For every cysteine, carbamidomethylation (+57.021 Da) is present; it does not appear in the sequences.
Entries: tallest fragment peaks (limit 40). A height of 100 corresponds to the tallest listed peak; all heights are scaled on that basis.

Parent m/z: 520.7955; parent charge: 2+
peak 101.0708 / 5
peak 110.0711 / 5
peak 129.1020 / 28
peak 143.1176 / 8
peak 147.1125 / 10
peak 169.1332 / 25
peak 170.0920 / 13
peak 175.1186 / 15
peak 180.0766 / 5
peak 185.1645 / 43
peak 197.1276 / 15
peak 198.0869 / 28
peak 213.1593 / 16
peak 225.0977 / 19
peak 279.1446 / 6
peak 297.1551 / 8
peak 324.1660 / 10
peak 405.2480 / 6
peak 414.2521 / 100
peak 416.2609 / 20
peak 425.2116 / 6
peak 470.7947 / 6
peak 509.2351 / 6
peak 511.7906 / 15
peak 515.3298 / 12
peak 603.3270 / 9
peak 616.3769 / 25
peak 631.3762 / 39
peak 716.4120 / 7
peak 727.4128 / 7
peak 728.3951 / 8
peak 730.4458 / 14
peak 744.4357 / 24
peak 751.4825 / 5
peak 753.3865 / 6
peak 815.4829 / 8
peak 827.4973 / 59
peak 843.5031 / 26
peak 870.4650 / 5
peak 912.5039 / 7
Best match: QS[Dehydrated]VQTVGAIR
P(correct): 90%
Formula: C44H77N15O14 | Calculated monoisotopic mass: 1039.5774 Da | Error: -1.0 ppm | Explained intensity: 33% | Bonds covered: 7 of 9
What each peak is:
peak 101.0708 / 5 [a1]
peak 110.0711 / 5 [none]
peak 129.1020 / 28 [none]
peak 143.1176 / 8 [none]
peak 147.1125 / 10 [none]
peak 169.1332 / 25 [none]
peak 170.0920 / 13 [a2]
peak 175.1186 / 15 [y1]
peak 180.0766 / 5 [b2-H2O]
peak 185.1645 / 43 [none]
peak 197.1276 / 15 [none]
peak 198.0869 / 28 [b2]
peak 213.1593 / 16 [none]
peak 225.0977 / 19 [none]
peak 279.1446 / 6 [b3-H2O]
peak 297.1551 / 8 [b3]
peak 324.1660 / 10 [none]
peak 405.2480 / 6 [none]
peak 414.2521 / 100 [none]
peak 416.2609 / 20 [y4]
peak 425.2116 / 6 [b4]
peak 470.7947 / 6 [none]
peak 509.2351 / 6 [b5-NH3]
peak 511.7906 / 15 [prec-H2O 2+]
peak 515.3298 / 12 [y5]
peak 603.3270 / 9 [none]
peak 616.3769 / 25 [y6]
peak 631.3762 / 39 [none]
peak 716.4120 / 7 [none]
peak 727.4128 / 7 [y7-NH3]
peak 728.3951 / 8 [none]
peak 730.4458 / 14 [none]
peak 744.4357 / 24 [y7]
peak 751.4825 / 5 [none]
peak 753.3865 / 6 [b8]
peak 815.4829 / 8 [none]
peak 827.4973 / 59 [none]
peak 843.5031 / 26 [y8]
peak 870.4650 / 5 [none]
peak 912.5039 / 7 [none]

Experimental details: Digestion enzyme: trypsin. Fragmentation by HCD; spectra measured on Orbitrap Exploris 480.